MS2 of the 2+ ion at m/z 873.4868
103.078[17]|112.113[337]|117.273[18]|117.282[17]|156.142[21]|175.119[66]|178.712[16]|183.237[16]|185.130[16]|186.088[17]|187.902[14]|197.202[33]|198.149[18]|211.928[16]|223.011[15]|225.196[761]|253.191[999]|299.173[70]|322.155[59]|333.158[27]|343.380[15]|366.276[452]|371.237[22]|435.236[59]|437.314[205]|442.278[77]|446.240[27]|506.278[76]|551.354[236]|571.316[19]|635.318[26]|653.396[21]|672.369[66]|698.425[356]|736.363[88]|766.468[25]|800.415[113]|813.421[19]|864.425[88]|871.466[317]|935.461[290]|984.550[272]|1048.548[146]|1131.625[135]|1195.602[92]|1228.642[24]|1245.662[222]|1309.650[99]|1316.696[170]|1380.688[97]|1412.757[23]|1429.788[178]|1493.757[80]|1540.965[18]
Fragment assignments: 112.11 a1, 175.12 y1, 185.13 int. LA, 186.09 int. AN, 225.20 a2, 253.19 b2, 299.17 int. LAN, 322.16 y2, 333.16 int. ANF, 366.28 b3, 371.24 y3-64, 435.24 y3, 437.31 b4, 442.28 y4-64, 446.24 int. LANF, 506.28 y4, 551.35 b5, 571.32 y5-64, 635.32 y5, 672.37 y6-64, 698.43 b6, 736.36 y6, 864.43 y7, 871.47 y8-64, 935.46 y8, 984.55 y9-64, 1048.55 y9, 1195.60 y10, 1245.66 y11-64, 1309.65 y11, 1316.70 y12-64, 1380.69 y12, 1429.79 y13-64
Peptide: [+26.0157]-ILLANFLAQTEALM[+15.9949]R, strong
Monoisotopic mass: 1744.9546 Da
Precursor error: +2.6 ppm
Matched intensity: 90%
Bonds covered: 13 of 14
Protein's organism: Homo sapiens
Observed mass: 1744.959 Da

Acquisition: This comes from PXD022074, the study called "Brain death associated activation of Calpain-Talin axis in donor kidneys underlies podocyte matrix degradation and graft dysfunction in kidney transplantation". Species of origin: Homo sapiens. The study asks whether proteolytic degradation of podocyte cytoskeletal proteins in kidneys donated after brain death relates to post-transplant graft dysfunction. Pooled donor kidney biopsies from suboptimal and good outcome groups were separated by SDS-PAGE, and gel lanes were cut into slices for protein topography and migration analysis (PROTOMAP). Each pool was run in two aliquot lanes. Sample details: run type: fraction series; material: kidney cortex biopsy, pooled; fraction: gel slice 12. Proteins were digested with trypsin. Acquisition instrument: Q Exactive HF.